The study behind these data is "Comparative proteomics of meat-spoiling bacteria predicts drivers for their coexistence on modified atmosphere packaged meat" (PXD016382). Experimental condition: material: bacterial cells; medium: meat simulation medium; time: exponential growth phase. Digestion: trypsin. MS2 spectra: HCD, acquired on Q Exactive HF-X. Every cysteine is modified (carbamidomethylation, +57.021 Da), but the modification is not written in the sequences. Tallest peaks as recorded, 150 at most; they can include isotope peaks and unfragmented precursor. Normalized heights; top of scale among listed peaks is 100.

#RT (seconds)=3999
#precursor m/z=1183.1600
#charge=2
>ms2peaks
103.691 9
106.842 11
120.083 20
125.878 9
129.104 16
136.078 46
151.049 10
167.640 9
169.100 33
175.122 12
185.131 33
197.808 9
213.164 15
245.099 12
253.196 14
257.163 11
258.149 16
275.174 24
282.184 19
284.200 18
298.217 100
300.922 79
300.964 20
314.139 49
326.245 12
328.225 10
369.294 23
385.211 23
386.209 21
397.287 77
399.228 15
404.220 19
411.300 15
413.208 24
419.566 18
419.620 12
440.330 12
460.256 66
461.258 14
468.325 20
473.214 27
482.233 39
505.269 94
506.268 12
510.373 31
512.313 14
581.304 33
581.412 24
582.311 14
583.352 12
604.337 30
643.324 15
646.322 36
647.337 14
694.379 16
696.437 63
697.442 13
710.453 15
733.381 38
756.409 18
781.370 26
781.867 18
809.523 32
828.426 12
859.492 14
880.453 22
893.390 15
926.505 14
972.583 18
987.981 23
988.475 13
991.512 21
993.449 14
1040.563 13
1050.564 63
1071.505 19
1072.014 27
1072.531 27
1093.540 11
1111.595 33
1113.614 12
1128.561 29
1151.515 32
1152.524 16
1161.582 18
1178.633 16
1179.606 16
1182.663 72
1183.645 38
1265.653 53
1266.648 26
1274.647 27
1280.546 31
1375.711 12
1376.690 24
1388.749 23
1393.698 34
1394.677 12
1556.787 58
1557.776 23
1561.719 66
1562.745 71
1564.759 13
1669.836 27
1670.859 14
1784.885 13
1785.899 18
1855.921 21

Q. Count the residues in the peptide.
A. 21 residues long.

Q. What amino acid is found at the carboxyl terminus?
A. Lysine (K)

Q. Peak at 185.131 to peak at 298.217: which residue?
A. Between the peaks lies a gap of 113.086, matching leucine or isoleucine (L/I), for which the residue mass is 113.084.

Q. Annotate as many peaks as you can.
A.
b3 298.217
y4 505.269
b4 397.287
b7 696.437
y9 1050.564
y13 1556.787
y11 1265.653
imm. Y 136.078
y6 733.381
y12 1393.698
b2 185.131
y10-NH3++ 581.304
b8 809.523
b5 510.373
y5 604.337
y11 iso1 1266.648
y2 275.174
y12-NH3 1376.690
b6 581.412
a4 369.294
y7 880.453
y3-H2O 386.209
y16 1855.921
imm. F 120.083
y3 404.220
y15 iso1 1785.899
int. VLA 284.200
b9 972.583
y10-NH3 1161.582
y1-H2O 129.104
y2-NH3 258.149
y10 1178.633
int. LV 213.164
int. VLAD 399.228
b7 iso1 697.442
y15 1784.885
y12-H2O 1375.711
y4 iso1 506.268
y2-H2O 257.163

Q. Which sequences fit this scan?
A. ALLVLADLYQSQGLFEVTEQK
How sure: 99%